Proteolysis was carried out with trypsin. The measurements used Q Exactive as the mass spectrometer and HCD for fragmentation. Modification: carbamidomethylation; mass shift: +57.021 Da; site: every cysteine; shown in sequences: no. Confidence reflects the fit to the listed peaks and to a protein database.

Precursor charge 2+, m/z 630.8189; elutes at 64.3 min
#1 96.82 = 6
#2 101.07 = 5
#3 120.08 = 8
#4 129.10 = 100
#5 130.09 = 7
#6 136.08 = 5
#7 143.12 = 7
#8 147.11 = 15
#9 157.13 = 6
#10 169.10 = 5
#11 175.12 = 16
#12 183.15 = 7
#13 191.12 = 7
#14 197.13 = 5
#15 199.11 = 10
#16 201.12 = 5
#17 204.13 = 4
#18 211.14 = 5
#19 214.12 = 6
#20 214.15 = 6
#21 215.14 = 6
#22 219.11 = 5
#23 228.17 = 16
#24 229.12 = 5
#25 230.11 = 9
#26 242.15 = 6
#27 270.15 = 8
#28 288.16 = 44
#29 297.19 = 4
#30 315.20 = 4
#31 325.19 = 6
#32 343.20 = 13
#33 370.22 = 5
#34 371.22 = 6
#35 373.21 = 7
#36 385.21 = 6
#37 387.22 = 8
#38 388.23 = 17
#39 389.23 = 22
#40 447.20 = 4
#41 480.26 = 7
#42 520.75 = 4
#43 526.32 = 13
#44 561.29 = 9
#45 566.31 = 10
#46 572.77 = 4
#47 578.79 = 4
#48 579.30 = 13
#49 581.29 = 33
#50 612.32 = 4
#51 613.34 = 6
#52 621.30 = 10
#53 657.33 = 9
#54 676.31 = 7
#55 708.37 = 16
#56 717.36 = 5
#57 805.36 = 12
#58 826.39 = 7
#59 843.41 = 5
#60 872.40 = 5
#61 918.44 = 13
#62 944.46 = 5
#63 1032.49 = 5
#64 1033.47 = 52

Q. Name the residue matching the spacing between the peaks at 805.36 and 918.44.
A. Observed difference: 113.08. Matching residue: leucine or isoleucine (L/I). Residue mass: 113.08.

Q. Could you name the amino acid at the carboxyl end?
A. Lysine, written K.

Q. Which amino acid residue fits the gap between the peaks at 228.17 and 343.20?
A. The difference is 115.03, which corresponds to aspartate (D), residue mass 115.03.

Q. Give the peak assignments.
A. y1 (147.11) | y5 (561.29) | y6 (676.31) | y7 (805.36) | y8 (918.44) | y9 (1033.47) | y10++ (581.29) | b2 (228.17) | b3 (343.20) | b8 (872.40) | y1-H2O (129.10) | y1-NH3 (130.09) | y10-NH3++ (572.77) | b2-NH3 (211.14) | b3-H2O (325.19) | a3 (315.20)

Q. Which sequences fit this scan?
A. VKDLEDGDLQ[Deamidated]K, probability 98%

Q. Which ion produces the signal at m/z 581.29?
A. That's y10++ at m/z 581.29, in other words the last 10 residues (KDLEDGDLQK), charge 2+.

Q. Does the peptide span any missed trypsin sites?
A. The peptide has 1, after K2.

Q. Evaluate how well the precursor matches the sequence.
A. The computed m/z is 630.8195; the error is therefore -1.0 ppm.

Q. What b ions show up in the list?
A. b2, b3 and b8.